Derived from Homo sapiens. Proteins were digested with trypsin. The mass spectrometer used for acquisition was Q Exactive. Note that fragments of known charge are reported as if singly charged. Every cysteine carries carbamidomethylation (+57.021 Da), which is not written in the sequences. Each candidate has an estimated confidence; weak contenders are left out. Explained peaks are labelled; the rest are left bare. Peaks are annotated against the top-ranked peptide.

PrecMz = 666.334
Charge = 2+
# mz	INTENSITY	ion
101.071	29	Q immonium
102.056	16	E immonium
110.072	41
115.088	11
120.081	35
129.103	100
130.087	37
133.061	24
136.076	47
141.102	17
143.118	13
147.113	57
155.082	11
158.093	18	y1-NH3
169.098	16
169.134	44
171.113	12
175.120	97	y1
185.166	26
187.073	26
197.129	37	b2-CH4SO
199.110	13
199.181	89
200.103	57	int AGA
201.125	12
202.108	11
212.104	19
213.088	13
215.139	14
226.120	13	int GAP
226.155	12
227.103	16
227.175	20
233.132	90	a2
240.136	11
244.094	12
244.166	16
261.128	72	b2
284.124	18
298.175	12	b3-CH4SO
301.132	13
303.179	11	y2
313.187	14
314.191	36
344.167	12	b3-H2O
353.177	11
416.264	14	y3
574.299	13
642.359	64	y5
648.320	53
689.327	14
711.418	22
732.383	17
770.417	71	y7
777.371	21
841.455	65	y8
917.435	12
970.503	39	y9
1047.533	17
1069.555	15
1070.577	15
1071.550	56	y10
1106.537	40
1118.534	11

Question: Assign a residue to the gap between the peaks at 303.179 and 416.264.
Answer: A difference of 113.085 is observed; it matches leucine or isoleucine (L/I), residue mass 113.084.

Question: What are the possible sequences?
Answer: M(+15.99)LTEAGAPELQR
Chance of being right: 0.99

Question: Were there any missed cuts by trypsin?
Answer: None.

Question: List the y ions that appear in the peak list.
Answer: y1, y2, y3, y5, y7, y8, y9 and y10.

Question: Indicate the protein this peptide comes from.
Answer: ATP-dependent RNA helicase DDX51 (DDX51, Q8N8A6), residues 620 to 631.

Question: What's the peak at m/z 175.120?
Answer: m/z 175.120 is due to y1, that is, the last residue (R), charge 1+.